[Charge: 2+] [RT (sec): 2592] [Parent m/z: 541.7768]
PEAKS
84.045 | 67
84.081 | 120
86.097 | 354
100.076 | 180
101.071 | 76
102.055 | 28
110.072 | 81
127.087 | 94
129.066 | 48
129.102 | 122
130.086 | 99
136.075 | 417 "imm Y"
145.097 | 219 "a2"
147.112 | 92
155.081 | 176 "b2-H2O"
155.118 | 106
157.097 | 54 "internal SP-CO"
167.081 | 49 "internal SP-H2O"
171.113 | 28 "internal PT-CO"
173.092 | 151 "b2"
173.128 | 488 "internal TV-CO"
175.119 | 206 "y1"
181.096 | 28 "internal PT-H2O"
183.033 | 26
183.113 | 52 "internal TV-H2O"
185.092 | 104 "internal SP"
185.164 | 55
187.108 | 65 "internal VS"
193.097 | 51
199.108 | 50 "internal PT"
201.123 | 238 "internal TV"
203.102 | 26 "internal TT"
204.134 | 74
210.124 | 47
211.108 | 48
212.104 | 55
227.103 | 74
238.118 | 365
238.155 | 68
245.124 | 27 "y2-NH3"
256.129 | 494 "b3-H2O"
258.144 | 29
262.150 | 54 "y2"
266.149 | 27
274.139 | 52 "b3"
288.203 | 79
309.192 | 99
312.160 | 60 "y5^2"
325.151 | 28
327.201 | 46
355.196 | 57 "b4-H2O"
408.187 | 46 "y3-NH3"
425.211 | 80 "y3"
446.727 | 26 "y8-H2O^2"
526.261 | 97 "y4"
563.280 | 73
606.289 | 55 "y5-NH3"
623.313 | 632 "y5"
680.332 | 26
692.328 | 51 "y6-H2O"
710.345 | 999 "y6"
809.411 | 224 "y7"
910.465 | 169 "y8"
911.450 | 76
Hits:
* ATTVSPTYSR - near certain, 99%
Elemental formula: C46H75N13O17
Calculated mass: 1081.5404 Da
Error: -1.2 ppm
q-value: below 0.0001
Observed mass: 1081.539 Da
Stretches of unproven order: A1-T2

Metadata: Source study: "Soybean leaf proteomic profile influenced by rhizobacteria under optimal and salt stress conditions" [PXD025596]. Sample source (organism): Glycine max. Sample conditions: material: leaf; setting: growth chamber, vermiculite; time: 28 days after planting. The peptides result from digestion with trypsin. Analysis was carried out on Q Exactive HF.